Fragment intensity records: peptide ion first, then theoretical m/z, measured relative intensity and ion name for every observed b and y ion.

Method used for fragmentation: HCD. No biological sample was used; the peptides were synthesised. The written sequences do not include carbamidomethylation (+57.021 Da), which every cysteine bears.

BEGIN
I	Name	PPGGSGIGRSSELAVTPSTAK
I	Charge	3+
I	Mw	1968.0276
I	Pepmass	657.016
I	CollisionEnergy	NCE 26
ProductMz         RelativeIntensity Ion
147.1128          23                y1
195.1128          8                 b2
218.1499          15                y2
319.1976          8                 y3
390.2116          8                 b9++
503.2824          31                y5
541.7649          15                b12++
598.3069          8                 b13++
604.3301          23                y6
633.8255          21                b14++
683.3597          31                b15++
702.3781          10                y14++
703.3985          18                y7
733.8835          56                b16++
774.4356          10                y8
787.4308          5                 y16++
825.9259          8                 b18++
830.9468          5                 y17++
859.4576          8                 y18++
876.4498          13                b19++
887.9683          54                y19++
911.9683          15                b20++
936.4947          100               y20++
END

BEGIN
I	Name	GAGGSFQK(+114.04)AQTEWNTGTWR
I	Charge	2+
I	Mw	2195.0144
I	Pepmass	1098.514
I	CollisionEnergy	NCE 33
ProductMz         RelativeIntensity Ion
129.0659          2                 b2
175.1190          15                y1
186.0873          2                 b3
243.1088          3                 b4
330.1408          5                 b5
361.1983          11                y2
462.2459          5                 y3
477.2092          9                 b6
519.2674          19                y4
605.2678          7                 b7
620.3151          20                y5
734.3580          29                y6
796.3842          2                 y12++
847.4057          12                b8
860.4135          2                 y13++
918.4428          12                b9
920.4373          46                y7
933.9478          2                 y14++
977.4637          3                 y15++
1005.9745         2                 y16++
1034.4852         2                 y17++
1046.5013         7                 b10
1049.4799         29                y8
1070.0038         3                 y18++
1147.5491         2                 b11
1150.5276         58                y9
1276.5917         3                 b12
1278.5862         53                y10
1349.6233         100               y11
1591.7612         30                y12
1719.8197         9                 y13
END

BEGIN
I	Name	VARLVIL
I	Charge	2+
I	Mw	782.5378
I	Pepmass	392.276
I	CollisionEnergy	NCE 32
ProductMz         RelativeIntensity Ion
132.1019          27                y1
220.6526          2                 b4++
245.1860          6                 y2
270.1868          2                 b5++
327.2139          15                b3
440.2980          26                b4
539.3664          100               b5
613.4396          3                 y5
652.4504          27                b6
684.4767          7                 y6
END

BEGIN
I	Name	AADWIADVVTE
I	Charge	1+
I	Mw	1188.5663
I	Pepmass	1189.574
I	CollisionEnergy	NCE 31
ProductMz         RelativeIntensity Ion
249.1081          4                 y2
258.1085          33                b3
444.1878          100               b4
557.2719          54                b5
628.3090          18                b6
743.3359          25                b7
842.4043          23                b8
941.4727          6                 b9
END

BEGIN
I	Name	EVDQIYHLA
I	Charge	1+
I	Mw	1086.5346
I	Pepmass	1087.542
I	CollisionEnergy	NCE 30
ProductMz         RelativeIntensity Ion
340.1979          85                y3
472.2038          49                b4
503.2613          49                y4
585.2878          50                b5
744.4039          11                y6
748.3512          27                b6
885.4101          100               b7
998.4942          52                b8
END

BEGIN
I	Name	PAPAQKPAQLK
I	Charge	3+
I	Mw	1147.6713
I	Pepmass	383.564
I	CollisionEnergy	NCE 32
ProductMz         RelativeIntensity Ion
147.1128          19                y1
169.0972          79                b2
260.1969          13                y2
266.1499          11                b3
278.6763          16                y5++
337.1870          15                b4
342.7238          2                 y6++
388.2554          8                 y3
406.7531          1                 y7++
442.2716          12                y8++
459.2926          19                y4
465.2456          5                 b5
490.7980          36                y9++
526.3166          7                 y10++
556.3453          100               y5
593.3406          2                 b6
684.4403          22                y6
812.4988          8                 y7
883.5359          16                y8
END

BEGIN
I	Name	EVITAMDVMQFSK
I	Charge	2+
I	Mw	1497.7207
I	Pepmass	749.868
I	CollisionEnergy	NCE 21
ProductMz         RelativeIntensity Ion
147.1128          7                 y1
229.1183          60                b2
234.1448          14                y2
342.2024          30                b3
381.2133          22                y3
443.2500          16                b4
493.2277          1                 y8++
509.2718          20                y4
514.2871          16                b5
528.7463          1                 y9++
579.2701          15                y10++
635.8121          48                y11++
640.3123          28                y5
645.3276          8                 b6
685.3464          1                 y12++
739.3807          15                y6
760.3546          6                 b7
854.4077          59                y7
859.4230          10                b8
985.4482          100               y8
990.4634          4                 b9
1056.4852         63                y9
1118.5221         4                 b10
1157.5330         94                y10
1265.5905         4                 b11
1270.6171         31                y11
1352.6224         1                 b12
END

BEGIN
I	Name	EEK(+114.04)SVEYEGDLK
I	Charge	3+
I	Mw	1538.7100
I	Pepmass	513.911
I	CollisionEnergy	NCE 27
ProductMz         RelativeIntensity Ion
147.1128          11                y1
259.0925          4                 b2
260.1969          37                y2
281.1476          1                 y5++
362.6792          16                y6++
375.2238          3                 y3
427.2005          2                 y7++
432.2453          50                y4
476.7347          2                 y8++
501.2303          4                 b3
561.2878          56                y5
588.2624          3                 b4
641.3197          13                y10++
687.3308          7                 b5
724.3512          100               y6
816.3734          8                 b6
853.3938          48                y7
952.4622          3                 y8
979.4367          1                 b7
1039.4943         1                 y9
END

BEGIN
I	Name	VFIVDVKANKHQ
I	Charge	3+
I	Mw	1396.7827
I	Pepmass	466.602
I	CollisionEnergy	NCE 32
ProductMz         RelativeIntensity Ion
147.0764          25                y1
247.1441          50                b2
284.1353          42                y2
360.2282          7                 b3
363.2063          16                y6++
412.2303          7                 y3
412.7405          46                y7++
470.2540          41                y8++
519.7881          78                y9++
526.2732          13                y4
574.3235          4                 b5
576.3302          100               y10++
597.3104          46                y5
649.8644          55                y11++
725.4053          39                y6
824.4737          17                y7
939.5007          37                y8
1038.5691         18                y9
END

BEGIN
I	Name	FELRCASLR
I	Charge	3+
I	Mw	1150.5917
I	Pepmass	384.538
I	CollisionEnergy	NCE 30
ProductMz         RelativeIntensity Ion
175.1190          16                y1
277.1183          4                 b2
288.2030          3                 y2
375.2350          8                 y3
381.7056          8                 y6++
438.2476          100               y7++
446.2722          6                 y4
502.7689          92                y8++
606.3028          14                y5
END

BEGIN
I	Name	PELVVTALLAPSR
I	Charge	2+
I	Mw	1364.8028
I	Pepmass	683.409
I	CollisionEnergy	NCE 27
ProductMz         RelativeIntensity Ion
175.1190          1                 y1
227.1026          49                b2
340.1867          66                b3
359.2037          29                y3
430.2408          41                y4
439.2551          55                b4
538.3235          27                b5
543.3250          32                y5
639.3712          9                 b6
656.4090          33                y6
710.4083          9                 b7
727.4461          33                y7
823.4924          12                b8
828.4938          89                y8
927.5622          100               y9
936.5764          8                 b9
1007.6136         5                 b10
1026.6306         46                y10
1139.7147         43                y11
1268.7573         7                 y12
END

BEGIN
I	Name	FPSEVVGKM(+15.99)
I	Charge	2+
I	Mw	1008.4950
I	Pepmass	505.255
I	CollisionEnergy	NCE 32
ProductMz         RelativeIntensity Ion
166.0532          40                y1
245.1284          23                b2
294.1482          12                y2
332.1605          5                 b3
351.1697          43                y3
431.7206          100               y8++
450.2381          40                y4
461.2031          8                 b4
549.3065          23                y5
560.2715          8                 b5
659.3399          4                 b6
678.3491          21                y6
716.3614          2                 b7
765.3811          60                y7
844.4564          5                 b8
862.4339          16                y8
END

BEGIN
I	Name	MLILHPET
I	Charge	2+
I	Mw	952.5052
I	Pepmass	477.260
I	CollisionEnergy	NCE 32
ProductMz         RelativeIntensity Ion
120.0655          10                y1
245.1318          53                b2
249.1081          2                 y2
346.1609          100               y3
358.2159          9                 b3
483.2198          38                y4
596.3038          25                y5
608.3589          3                 b5
709.3879          76                y6
822.4720          44                y7
END